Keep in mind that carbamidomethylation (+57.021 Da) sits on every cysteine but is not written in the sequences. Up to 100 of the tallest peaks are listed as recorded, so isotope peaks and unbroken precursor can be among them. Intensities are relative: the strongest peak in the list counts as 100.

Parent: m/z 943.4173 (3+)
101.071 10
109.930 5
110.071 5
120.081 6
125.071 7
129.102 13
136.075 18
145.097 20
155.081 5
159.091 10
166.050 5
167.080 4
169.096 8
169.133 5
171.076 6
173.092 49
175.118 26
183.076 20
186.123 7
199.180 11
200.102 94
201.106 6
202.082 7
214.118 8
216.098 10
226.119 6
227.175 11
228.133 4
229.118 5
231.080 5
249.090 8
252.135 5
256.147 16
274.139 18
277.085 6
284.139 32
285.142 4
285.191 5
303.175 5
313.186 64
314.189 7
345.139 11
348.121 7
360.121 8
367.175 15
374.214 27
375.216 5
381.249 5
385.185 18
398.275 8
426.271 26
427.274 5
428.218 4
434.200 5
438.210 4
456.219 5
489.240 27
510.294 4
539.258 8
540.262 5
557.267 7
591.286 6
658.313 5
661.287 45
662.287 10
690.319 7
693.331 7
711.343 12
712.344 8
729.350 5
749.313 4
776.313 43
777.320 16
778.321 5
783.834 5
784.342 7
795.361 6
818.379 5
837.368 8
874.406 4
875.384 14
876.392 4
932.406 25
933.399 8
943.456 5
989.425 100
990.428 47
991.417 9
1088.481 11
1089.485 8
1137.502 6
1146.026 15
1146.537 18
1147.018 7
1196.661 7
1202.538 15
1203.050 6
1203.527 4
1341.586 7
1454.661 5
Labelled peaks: 101.071 = immonium Q, 136.075 = immonium Y, 145.097 = a2, 155.081 = b2-H2O, 159.091 = immonium W, 173.092 = b2, 175.118 = y1, 186.123 = int NV-CO, 200.102 = int AQ, 201.106 = int AQ isotope, 202.082 = int SN, 214.118 = int NV, 231.080 = int M[Oxidation]T-H2O, 249.090 = int M[Oxidation]T, 274.139 = b3, 277.085 = int EM[Oxidation], 284.139 = int PW, 285.142 = int PW isotope, 303.175 = y2, 313.186 = int VGGV, 314.189 = int VGGV isotope, 348.121 = int AEM[Oxidation], 367.175 = int TPW-H2O, 374.214 = y3, 375.216 = y3 isotope, 385.185 = int TPW, 434.200 = int AYAQ, 456.219 = int ATPW, 489.240 = y4, 539.258 = b5-H2O, 540.262 = b5-H2O isotope, 557.267 = b5, 658.313 = b6, 661.287 = y6, 662.287 = y6 isotope, 690.319 = int PWTAYA, 711.343 = b7-H2O, 712.344 = b7-H2O isotope, 729.350 = b7, 776.313 = y7, 777.320 = y7 isotope, 778.321 = y7 2nd isotope, 874.406 = b8-H2O, 875.384 = y8, 876.392 = y8 isotope, 932.406 = y9, 989.425 = y10, 990.428 = y10 isotope, 1202.538 = y12
Top candidate: TATPWTAYAQAEM[Oxidation]TSNVGGVDGDDAQR (99%)
Calculated mass: 2827.2355 Da | Precursor error: -1.9 ppm | Explained intensity: 69% | Bond coverage: 15 of 26 | Neutral mass: 2827.230 Da | Residues the ladder does not order: T1-A2, P4-W5, Y8-S15, N16-V17, G22-D23

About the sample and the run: Enzyme: trypsin. Data were collected with HCD fragmentation on Q Exactive.